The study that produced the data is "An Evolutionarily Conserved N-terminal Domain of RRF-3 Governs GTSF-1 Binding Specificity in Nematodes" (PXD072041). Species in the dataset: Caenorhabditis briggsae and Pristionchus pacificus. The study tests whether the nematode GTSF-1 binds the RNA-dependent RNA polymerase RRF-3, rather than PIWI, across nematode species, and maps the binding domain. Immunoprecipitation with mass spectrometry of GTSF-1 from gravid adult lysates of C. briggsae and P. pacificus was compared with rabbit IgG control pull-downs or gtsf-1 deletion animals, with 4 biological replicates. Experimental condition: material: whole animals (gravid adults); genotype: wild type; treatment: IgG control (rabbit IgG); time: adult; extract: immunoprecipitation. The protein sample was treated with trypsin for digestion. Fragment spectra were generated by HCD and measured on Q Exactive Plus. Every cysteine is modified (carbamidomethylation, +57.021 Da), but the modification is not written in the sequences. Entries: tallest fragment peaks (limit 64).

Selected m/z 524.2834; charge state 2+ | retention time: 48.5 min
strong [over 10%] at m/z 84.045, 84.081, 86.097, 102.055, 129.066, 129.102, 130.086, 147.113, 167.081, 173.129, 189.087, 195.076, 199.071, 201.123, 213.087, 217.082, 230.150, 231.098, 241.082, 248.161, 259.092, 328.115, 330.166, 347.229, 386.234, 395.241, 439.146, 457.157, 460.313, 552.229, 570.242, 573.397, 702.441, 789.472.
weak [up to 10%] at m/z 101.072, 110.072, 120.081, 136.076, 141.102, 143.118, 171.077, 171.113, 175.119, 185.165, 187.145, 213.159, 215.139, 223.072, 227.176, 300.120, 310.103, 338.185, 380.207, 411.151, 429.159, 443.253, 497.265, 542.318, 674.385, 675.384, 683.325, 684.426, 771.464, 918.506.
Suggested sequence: EESELLVTK
Conf.: 0.50
Other contenders: EESEIIVTK, 0.50
Leucine and isoleucine cannot be told apart here.
Precursor neutral mass: 1046.552 Da
Peak labels (best match): imm. E-H2O at 84.045, imm. K-NH3 at 84.081, imm. L/I at 86.097, a1 at 102.055, y1-H2O at 129.102, y1-NH3 at 130.086, y1 at 147.113, int. VT-CO at 173.129, int. LV-CO at 185.165, int. ES-CO at 189.087, int. ES-H2O at 199.071, int. VT at 201.123, int. LV at 213.159, int. ES at 217.082, int. LL at 227.176, y2-H2O at 230.150, a2 at 231.098, b2-H2O at 241.082, y2 at 248.161, b2 at 259.092, b3-H2O at 328.115, int. SEL at 330.166, y3 at 347.229, y7-H2O(2+) at 386.234, y7(2+) at 395.241, int. SELL at 443.253, b4-H2O at 457.157, y4 at 460.313, b5-H2O at 570.242, y5 at 573.397, b6-H2O at 683.325, y6-H2O at 684.426, y6 at 702.441, y7-H2O at 771.464, y7 at 789.472, y8 at 918.506